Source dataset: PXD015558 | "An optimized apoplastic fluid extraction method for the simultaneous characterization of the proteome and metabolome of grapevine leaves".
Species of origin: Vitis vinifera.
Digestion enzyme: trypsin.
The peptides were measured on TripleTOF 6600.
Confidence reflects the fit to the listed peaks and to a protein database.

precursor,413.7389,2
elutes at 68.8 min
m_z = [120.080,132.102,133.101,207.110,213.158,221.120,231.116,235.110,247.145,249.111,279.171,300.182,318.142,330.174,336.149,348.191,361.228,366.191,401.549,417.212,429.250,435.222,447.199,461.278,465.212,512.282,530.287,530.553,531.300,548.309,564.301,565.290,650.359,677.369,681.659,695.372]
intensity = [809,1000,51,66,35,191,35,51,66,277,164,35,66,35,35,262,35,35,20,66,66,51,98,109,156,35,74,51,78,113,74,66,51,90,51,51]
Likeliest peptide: TFVISFL (0.99)
PTMs: none
Calculated mass: 825.4636 Da
Explained intensity: 65%
Backbone bonds with an ion: 4 of 6
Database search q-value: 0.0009
Explained peaks:
  120.08 imm. F
  132.10 y1
  207.11 int. SF-28
  213.16 int. VI
  231.12 b2-18
  235.11 int. SF
  247.15 int. FV
  279.17 y2
  330.17 b3-18
  348.19 b3
  461.28 b4
  530.29 b5-18
  548.31 b5
  677.37 b6-18
  695.37 b6